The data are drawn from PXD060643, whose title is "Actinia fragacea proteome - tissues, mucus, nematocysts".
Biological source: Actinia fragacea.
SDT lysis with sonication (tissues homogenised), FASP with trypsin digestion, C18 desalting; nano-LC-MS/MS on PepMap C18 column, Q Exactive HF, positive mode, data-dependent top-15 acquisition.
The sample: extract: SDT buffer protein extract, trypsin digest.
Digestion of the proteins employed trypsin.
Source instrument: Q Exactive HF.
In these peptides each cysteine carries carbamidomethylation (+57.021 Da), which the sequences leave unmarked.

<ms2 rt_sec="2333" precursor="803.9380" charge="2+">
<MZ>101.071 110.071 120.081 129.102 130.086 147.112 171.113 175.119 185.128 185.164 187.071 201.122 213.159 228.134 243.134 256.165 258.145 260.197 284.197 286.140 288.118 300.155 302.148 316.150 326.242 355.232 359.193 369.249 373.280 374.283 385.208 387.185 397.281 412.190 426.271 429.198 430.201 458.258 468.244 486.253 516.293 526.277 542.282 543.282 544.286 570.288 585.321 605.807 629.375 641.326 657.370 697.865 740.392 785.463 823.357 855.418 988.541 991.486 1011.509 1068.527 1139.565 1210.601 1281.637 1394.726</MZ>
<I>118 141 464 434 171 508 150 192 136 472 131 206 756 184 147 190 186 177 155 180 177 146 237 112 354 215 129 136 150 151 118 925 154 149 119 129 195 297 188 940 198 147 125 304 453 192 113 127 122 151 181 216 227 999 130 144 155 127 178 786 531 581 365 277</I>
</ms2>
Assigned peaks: 147.112: y_1, 740.392: y_6, 855.418: y_7, 1011.509: y_9, 1068.527: y_10, 1139.565: y_11, 570.288: y_11++, 1210.601: y_12, 605.807: y_12++, 1281.637: y_13, 641.326: y_13++, 1394.726: y_14, 697.865: y_14++, 213.159: b_2, 326.242: b_3, 397.281: b_4, 129.102: y_1-H2O, 130.086: y_1-NH3, 585.321: y_5-H2O, 185.164: a_2, 256.165: int. LAA, 284.197: int. VLA, 355.232: int. VLAA, 110.071: imm H
Peptide call: IVLAAAGGVDHDELVK, probability 90%
Calculated monoisotopic mass: 1605.8726 Da; Error: -6.9 ppm; Intensity explained: 44%; Protein: Mitochondrial-processing peptidase subunit beta (LOC116305449, A0A6P8IZ41); Protein positions: 236-251; Neutral mass: 1605.861 Da